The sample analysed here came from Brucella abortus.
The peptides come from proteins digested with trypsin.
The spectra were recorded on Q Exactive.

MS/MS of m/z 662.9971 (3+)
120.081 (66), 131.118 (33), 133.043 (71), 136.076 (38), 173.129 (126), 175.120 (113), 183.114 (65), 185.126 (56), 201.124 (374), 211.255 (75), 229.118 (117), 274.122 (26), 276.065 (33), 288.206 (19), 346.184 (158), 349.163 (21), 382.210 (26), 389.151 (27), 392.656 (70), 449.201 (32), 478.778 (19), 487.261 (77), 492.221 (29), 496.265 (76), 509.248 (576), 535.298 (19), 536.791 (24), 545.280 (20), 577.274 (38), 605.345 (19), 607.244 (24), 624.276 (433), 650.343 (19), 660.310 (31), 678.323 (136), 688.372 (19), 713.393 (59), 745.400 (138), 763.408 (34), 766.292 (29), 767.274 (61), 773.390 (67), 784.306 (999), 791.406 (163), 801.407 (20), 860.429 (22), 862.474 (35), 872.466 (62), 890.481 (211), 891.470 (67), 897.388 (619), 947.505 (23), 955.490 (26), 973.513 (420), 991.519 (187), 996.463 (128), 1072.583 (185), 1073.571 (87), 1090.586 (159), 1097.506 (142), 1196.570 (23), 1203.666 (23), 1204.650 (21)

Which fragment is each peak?
y6	784.306
y7	897.388
y4	509.248
y5	624.276
b10-H2O	973.513
a2	201.124
b9	890.481
b10	991.519
b11-H2O	1072.583
b8	791.406
b11	1090.586
y3	346.184
y9	1097.506
b7	678.323
y8	996.463
b2	229.118
y1	175.120
b10-H2O++	487.261
b10++	496.265
immonium C(cam)	133.043
y6++	392.656
b8-H2O	773.390
b9-H2O	872.466
y6-NH3	767.274
b6	577.274
immonium Y	136.076
a9	862.474
a8	763.408
internal C(cam)D	276.065
y7++	449.201
b7-H2O	660.310
y4-NH3	492.221
y6-H2O	766.292
internal LC(cam)D	389.151
internal LC(cam)	274.122
b11-H2O++	536.791
y5-NH3	607.244
y10	1196.570
b12	1203.666
internal GPGH	349.163
internal PGHTIV	605.345

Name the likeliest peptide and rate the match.
DLGPGHTIVTVLC(cam)DYGNR
Estimated confidence: very strong

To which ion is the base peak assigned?
The peak at m/z 784.306 comes from y6, that is, the last 6 residues (CDYGNR), charge 1+.

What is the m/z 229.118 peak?
That's b2 at m/z 229.118, in other words the first 2 residues (DL), charge 1+.